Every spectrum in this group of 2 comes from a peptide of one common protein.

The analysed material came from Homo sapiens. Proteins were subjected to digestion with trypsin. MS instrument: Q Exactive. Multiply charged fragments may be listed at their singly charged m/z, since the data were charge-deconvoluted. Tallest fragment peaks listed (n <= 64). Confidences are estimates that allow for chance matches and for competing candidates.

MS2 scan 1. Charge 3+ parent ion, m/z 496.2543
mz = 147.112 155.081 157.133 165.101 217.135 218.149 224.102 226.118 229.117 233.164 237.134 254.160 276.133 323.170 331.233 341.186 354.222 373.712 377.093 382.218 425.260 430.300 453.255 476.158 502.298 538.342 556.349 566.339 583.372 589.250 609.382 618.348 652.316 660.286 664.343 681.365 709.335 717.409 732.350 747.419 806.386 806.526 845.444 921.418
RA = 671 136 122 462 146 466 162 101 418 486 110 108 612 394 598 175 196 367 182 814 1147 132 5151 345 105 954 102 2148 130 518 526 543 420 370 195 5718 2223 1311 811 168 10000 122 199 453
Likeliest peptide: RPGAALDPGC[Cysteinyl]VLAK
Est. probability: 0.90
Other candidates: n/a
Peak assignments:
* 147.112 = y1
* 155.081 = internal PG
* 218.149 = y2
* 226.118 = internal PGA
* 229.117 = internal LD
* 237.134 = b2-17
* 254.160 = b2
* 331.233 = y3
* 341.186 = b7^2+
* 354.222 = a4
* 377.093 = internal PGC[Cysteinyl]
* 382.218 = b4
* 425.260 = a5
* 430.300 = y4
* 453.255 = b5
* 476.158 = internal PGC[Cysteinyl]V
* 538.342 = a6
* 566.339 = b6
* 652.316 = y5
* 660.286 = internal PGC[Cysteinyl]VLA
* 664.343 = b7-17
* 681.365 = b7
* 709.335 = y6
* 806.386 = y7
* 921.418 = y8

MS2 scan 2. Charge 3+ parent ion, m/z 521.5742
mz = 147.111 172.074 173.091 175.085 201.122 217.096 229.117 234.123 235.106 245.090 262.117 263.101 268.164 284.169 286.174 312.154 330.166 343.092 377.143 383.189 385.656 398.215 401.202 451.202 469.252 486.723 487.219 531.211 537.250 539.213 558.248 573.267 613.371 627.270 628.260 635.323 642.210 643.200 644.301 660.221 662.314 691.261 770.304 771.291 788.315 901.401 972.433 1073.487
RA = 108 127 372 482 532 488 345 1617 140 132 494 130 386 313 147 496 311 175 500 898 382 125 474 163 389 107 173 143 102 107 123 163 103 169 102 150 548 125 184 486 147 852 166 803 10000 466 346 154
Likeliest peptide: NFDLTAIPC[Cysteinyl]ANHK
Est. probability: 0.90
Other candidates: n/a
Peak assignments:
* 147.111 = y1
* 173.091 = internal TA
* 201.122 = internal DL-28
* 229.117 = internal DL
* 234.123 = a2
* 235.106 = internal FD-28
* 245.090 = b2-17
* 262.117 = b2
* 263.101 = internal FD
* 268.164 = internal LTA-18
* 284.169 = y2
* 286.174 = internal LTA
* 312.154 = internal DLT-18
* 330.166 = internal DLT
* 377.143 = b3
* 398.215 = y3
* 401.202 = internal DLTA
* 451.202 = y7^2+
* 469.252 = y4
* 486.723 = y8^2+
* 537.250 = y9^2+
* 573.267 = b5-18
* 642.210 = internal PC[Cysteinyl]ANH
* 644.301 = b6-18
* 662.314 = b6
* 691.261 = y5
* 771.291 = y6-17
* 788.315 = y6
* 901.401 = y7
* 972.433 = y8
* 1073.487 = y9

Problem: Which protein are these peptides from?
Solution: Acetyl-CoA carboxylase 1 (ACACA, Q13085).